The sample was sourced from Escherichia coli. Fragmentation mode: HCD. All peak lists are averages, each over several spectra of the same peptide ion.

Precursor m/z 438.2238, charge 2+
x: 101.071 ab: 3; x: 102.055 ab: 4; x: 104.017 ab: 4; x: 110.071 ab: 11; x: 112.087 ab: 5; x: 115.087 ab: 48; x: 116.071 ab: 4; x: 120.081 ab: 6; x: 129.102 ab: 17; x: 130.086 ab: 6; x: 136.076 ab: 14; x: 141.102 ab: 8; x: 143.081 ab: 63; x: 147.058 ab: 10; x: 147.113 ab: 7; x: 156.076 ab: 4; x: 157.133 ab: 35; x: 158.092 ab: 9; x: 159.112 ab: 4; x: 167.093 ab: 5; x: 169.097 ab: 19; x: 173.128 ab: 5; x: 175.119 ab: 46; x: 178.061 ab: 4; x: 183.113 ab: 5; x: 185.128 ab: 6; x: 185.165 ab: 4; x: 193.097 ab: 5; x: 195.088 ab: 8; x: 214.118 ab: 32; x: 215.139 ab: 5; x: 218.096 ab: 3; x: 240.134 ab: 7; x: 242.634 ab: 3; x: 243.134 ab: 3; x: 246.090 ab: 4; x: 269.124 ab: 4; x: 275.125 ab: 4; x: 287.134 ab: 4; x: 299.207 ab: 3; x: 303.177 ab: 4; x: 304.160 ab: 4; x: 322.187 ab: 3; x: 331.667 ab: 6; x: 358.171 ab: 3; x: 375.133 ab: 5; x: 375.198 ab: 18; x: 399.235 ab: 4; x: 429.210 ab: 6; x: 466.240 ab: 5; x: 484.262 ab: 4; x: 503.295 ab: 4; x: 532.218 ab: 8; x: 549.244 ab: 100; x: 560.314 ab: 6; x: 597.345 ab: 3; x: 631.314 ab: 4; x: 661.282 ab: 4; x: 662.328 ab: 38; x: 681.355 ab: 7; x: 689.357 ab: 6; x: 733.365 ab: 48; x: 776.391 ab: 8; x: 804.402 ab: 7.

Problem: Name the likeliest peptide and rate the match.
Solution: AAAIC[+71.0371]AER
ID confidence: near certain
Runners-up: none

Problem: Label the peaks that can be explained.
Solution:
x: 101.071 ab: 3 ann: unknown; x: 102.055 ab: 4 ann: Imm-E; x: 104.017 ab: 4 ann: unknown; x: 110.071 ab: 11 ann: unknown; x: 112.087 ab: 5 ann: Imm-R-NH3; x: 115.087 ab: 48 ann: a2; x: 116.071 ab: 4 ann: unknown; x: 120.081 ab: 6 ann: unknown; x: 129.102 ab: 17 ann: unknown; x: 130.086 ab: 6 ann: unknown; x: 136.076 ab: 14 ann: unknown; x: 141.102 ab: 8 ann: unknown; x: 143.081 ab: 63 ann: b2; x: 147.058 ab: 10 ann: unknown; x: 147.113 ab: 7 ann: unknown; x: 156.076 ab: 4 ann: unknown; x: 157.133 ab: 35 ann: internal AI-CO; x: 158.092 ab: 9 ann: y1-NH3; x: 159.112 ab: 4 ann: unknown; x: 167.093 ab: 5 ann: unknown; x: 169.097 ab: 19 ann: unknown; x: 173.128 ab: 5 ann: unknown; x: 175.119 ab: 46 ann: y1; x: 178.061 ab: 4 ann: unknown; x: 183.113 ab: 5 ann: unknown; x: 185.128 ab: 6 ann: internal AI; x: 185.165 ab: 4 ann: unknown; x: 193.097 ab: 5 ann: unknown; x: 195.088 ab: 8 ann: unknown; x: 214.118 ab: 32 ann: b3; x: 215.139 ab: 5 ann: unknown; x: 218.096 ab: 3 ann: internal C[+71.0371]A-CO; x: 240.134 ab: 7 ann: unknown; x: 242.634 ab: 3 ann: unknown; x: 243.134 ab: 3 ann: unknown; x: 246.090 ab: 4 ann: internal C[+71.0371]A; x: 269.124 ab: 4 ann: unknown; x: 275.125 ab: 4 ann: y4 2+; x: 287.134 ab: 4 ann: y2-NH3; x: 299.207 ab: 3 ann: unknown; x: 303.177 ab: 4 ann: unknown; x: 304.160 ab: 4 ann: y2; x: 322.187 ab: 3 ann: unknown; x: 331.667 ab: 6 ann: y5 2+; x: 358.171 ab: 3 ann: y3-NH3; x: 375.133 ab: 5 ann: internal C[+71.0371]AE; x: 375.198 ab: 18 ann: y3; x: 399.235 ab: 4 ann: unknown; x: 429.210 ab: 6 ann: unknown; x: 466.240 ab: 5 ann: unknown; x: 484.262 ab: 4 ann: unknown; x: 503.295 ab: 4 ann: unknown; x: 532.218 ab: 8 ann: y4-NH3; x: 549.244 ab: 100 ann: y4; x: 560.314 ab: 6 ann: unknown; x: 597.345 ab: 3 ann: unknown; x: 631.314 ab: 4 ann: unknown; x: 661.282 ab: 4 ann: unknown; x: 662.328 ab: 38 ann: y5; x: 681.355 ab: 7 ann: unknown; x: 689.357 ab: 6 ann: unknown; x: 733.365 ab: 48 ann: y6; x: 776.391 ab: 8 ann: unknown; x: 804.402 ab: 7 ann: y7.